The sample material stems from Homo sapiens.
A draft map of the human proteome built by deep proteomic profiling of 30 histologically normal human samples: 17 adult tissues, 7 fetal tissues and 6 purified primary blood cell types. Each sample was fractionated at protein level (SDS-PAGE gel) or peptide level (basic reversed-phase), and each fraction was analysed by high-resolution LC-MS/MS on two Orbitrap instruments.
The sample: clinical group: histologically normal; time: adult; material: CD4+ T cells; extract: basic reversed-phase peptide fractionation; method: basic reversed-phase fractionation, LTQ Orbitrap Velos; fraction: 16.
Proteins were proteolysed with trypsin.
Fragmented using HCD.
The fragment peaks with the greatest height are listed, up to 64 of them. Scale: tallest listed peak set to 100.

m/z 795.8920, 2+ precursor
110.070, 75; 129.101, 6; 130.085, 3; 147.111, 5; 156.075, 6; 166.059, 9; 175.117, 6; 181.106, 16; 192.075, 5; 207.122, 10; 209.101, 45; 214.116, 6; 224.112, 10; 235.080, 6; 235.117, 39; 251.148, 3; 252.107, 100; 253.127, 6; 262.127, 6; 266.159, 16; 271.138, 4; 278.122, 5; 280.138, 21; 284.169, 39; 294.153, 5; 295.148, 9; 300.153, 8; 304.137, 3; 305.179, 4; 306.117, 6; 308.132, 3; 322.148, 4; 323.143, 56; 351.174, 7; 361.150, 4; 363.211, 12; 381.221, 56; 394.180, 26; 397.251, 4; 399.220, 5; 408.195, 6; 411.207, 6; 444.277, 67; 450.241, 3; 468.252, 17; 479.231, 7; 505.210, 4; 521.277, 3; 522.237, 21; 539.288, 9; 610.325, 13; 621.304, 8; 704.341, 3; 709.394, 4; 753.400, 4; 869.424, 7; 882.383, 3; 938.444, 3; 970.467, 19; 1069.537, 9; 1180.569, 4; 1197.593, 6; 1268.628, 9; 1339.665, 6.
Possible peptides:
* [Carbamyl]-AHAAQVTC[Carbamidomethyl]VAASPHK - almost certain, 99%
Mods: carbamylation on the N-terminus and carbamidomethylation on C8
Molecular formula: C66H107N23O21S
Protein match: Methylosome protein WDR77 (WDR77, Q9BQA1)
Protein positions: 165-179
Neutral mass: 1589.769 Da
Peak labels:
| m/z | ion |
|---|---|
| 147.111 | y1 |
| 284.169 | y2 |
| 381.221 | y3 |
| 468.252 | y4 |
| 539.288 | y5 |
| 610.325 | y6 |
| 709.394 | y7 |
| 869.424 | y8 |
| 970.467 | y9 |
| 1069.537 | y10 |
| 1197.593 | y11 |
| 1268.628 | y12 |
| 1339.665 | y13 |
| 252.107 | b2 |
| 323.143 | b3 |
| 394.180 | b4 |
| 522.237 | b5 |
| 621.304 | b6 |
| 882.383 | b8 |
| 129.101 | y1-H2O |
| 130.085 | y1-NH3 |
| 266.159 | y2-H2O |
| 363.211 | y3-H2O |
| 450.241 | y4-H2O |
| 521.277 | y5-H2O |
| 1180.569 | y11-NH3 |
| 505.210 | b5-NH3 |
| 704.341 | b7-H2O |
| 224.112 | a2 |
| 295.148 | a3 |
| 181.106 | internal HA-CO |
| 207.122 | internal PH-CO |
| 209.101 | internal HA |
| 235.117 | internal PH |
| 271.138 | internal AAQ |
| 280.138 | internal HAA |
| 304.137 | internal SPH-H2O |
| 322.148 | internal SPH |
| 361.150 | internal VTC[Carbamidomethyl] |
| 408.195 | internal HAAQ |
| 110.070 | immonium H |